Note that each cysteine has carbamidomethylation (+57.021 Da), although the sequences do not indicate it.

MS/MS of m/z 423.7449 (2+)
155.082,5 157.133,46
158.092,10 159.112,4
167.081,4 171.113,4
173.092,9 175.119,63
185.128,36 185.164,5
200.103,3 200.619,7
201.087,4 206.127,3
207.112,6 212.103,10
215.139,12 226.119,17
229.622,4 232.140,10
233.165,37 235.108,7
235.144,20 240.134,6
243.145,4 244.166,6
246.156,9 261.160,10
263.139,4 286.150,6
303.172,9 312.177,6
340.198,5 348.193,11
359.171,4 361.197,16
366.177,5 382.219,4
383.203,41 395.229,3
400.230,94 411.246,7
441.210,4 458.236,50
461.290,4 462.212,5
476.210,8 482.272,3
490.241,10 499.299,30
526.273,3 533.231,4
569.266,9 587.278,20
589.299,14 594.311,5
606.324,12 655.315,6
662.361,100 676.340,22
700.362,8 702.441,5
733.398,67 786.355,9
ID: IAYVPQR (prob. 0.99)
Modifications: none | Mass error: -0.8 ppm | Cleavages seen: 5 of 6 | Protein match: Manganese ABC transporter, ATP-binding protein (sitB, Q5LN47) | Precursor neutral mass: 845.475 Da
Fragment ions: 157.133 a(2), 158.092 y(1)-NH3, 175.119 y(1), 185.128 b(2), 207.112 int AY-CO, 226.119 int PQ, 235.108 int AY, 235.144 int YV-CO, 263.139 int YV, 286.150 y(2)-NH3, 348.193 b(3), 382.219 y(3)-H2O, 383.203 y(3)-NH3, 400.230 y(3), 482.272 y(4)-NH3, 499.299 y(4), 662.361 y(5), 733.398 y(6)
Further peaks fit a co-eluting peptide: VAPNTANVHMEDVHR, 4+, precursor 423.21. Ions: 171.113 b(2), 312.177 y(2), 411.246 y(3), 526.273 y(4), 655.315 y(5), 786.355 y(6)

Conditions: The study covers Alteromonas macleodii and Ruegeria pomeroyi DSS-3. Sample conditions: strain: DSS-3; material: cells; medium: glucose + acetate. Cleaved with trypsin. MS/MS acquired on Orbitrap Fusion.